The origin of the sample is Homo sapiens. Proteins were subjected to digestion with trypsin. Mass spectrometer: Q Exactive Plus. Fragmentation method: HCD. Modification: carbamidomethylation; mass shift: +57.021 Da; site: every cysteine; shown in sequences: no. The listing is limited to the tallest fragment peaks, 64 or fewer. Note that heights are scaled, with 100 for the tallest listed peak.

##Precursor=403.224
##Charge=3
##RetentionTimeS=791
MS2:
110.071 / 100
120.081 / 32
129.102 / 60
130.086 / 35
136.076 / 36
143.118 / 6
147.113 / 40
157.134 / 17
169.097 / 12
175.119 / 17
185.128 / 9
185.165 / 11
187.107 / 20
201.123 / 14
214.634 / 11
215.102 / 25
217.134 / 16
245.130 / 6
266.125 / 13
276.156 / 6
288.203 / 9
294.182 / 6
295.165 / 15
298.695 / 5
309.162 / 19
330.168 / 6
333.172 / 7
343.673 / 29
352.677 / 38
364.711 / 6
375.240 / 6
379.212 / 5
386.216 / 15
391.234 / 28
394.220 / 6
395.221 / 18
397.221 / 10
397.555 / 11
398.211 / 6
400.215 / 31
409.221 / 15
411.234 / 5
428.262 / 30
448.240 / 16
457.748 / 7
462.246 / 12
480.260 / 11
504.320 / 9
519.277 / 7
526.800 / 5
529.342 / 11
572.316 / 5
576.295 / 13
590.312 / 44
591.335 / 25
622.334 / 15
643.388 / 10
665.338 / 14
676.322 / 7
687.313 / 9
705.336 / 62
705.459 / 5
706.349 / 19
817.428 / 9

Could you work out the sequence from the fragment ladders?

In neutral form, the 3+ precursor at m/z 403.224 has a mass of 1206.650 Da.

y ladder, starting at 19.018 for water plus a proton, read from the C-terminus:
y1 147.113: +128.095 = K
y2 294.182: +147.069 = F
y3 391.234: +97.052 = P
y4 504.320: +113.086 = L/I
From the last y ion to the intact peptide (MH+): 703.34 = residues not identified by this step

b ladder, read from the N-terminal end, beginning with a proton (1.007):
b2 266.125: +265.118 = a gap that fits H + Q (order open)
b3 379.212: +113.087 = L/I
b4 480.260: +101.048 = T
b 817.428: +337.168 = residues not identified by this step
Between the last b ion and the whole peptide (MH+ - H2O): 372.22 = residues not identified by this step

b 480.260 plus y 504.320 differs from the neutral mass plus two protons by 224.08 = a gap that fits H + S (order open)

Partial sequence: [265.118 Da]LT[224.08 Da]LPFK. Any L could be I.

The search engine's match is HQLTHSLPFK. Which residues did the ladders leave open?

- HQ: calculated 265.117, observed 265.118
- HS: calculated 224.091, observed 224.08
Calculated mass 1206.651 Da; observed 1206.650 Da.

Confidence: 0.99
Fragment matches:
110.07	imm H
120.08	imm F
129.10	y1-H2O+
130.09	y1-NH3+
147.11	y1+
201.12	int SL
217.13	int PF-CO
245.13	int PF
266.13	b2+
294.18	y2+
309.16	b5++
343.67	b6-H2O++
352.68	b6++
364.71	y6++
379.21	b3+
391.23	y3+
397.22	precursor-H2O+++
397.56	precursor-NH3+++
400.22	b7-H2O++
409.22	b7++
457.75	b8++
462.25	b4-H2O+
480.26	b4+
504.32	y4+
526.80	y9-H2O++
687.31	b6-NH3+
817.43	b7+